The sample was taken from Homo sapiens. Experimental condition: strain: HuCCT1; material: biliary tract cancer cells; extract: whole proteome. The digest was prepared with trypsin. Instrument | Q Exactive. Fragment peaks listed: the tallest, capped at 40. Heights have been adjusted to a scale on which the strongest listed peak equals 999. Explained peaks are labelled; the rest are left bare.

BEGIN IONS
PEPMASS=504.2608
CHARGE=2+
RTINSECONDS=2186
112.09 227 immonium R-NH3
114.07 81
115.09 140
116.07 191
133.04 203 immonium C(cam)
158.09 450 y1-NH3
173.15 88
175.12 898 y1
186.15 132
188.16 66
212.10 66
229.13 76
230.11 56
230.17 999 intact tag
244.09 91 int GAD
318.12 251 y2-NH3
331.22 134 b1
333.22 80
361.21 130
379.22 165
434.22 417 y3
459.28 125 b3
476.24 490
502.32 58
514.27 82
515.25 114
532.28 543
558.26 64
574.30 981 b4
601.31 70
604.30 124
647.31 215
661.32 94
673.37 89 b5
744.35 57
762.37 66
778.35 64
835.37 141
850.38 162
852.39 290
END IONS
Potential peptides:
* (+229.16)-TGADVC(+57.02)R, 0.95
Mods: a TMT 6/10/11-plex tag on the N-terminus and carbamidomethylation on C6
Theoretical neutral mass: 1006.5069 Da
Precursor mass error: +0.2 ppm
Protein match: Condensin-2 complex subunit G2 (NCAPG2, Q86XI2)
Protein positions: 179-185
Species: Homo sapiens
Precursor neutral mass: 1006.507 Da
Residues the ladder does not order: G2-A3